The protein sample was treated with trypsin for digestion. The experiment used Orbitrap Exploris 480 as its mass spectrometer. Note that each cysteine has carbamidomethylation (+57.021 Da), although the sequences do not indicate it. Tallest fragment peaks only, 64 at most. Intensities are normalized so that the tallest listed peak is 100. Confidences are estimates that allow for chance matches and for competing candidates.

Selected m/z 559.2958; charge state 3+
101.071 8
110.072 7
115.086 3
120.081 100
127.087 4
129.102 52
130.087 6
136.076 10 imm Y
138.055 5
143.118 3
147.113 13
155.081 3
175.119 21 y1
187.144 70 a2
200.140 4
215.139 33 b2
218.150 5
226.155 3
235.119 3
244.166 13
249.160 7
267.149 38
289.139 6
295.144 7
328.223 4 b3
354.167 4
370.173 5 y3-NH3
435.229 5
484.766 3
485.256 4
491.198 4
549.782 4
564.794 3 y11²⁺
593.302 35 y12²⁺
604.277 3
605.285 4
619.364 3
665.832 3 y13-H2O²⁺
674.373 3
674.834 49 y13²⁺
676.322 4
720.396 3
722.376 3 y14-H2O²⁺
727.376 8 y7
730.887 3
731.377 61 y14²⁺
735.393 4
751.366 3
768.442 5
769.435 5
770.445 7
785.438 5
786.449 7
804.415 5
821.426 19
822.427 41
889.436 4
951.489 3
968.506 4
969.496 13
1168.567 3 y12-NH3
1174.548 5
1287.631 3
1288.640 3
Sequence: TIIYGSTGRPSGVPDR
Reliability: good, 90%
Elemental formula: C72H118N22O24
Calculated mass: 1674.8689 Da
Error: -2.0 ppm
Backbone bonds with an ion: 6 of 15
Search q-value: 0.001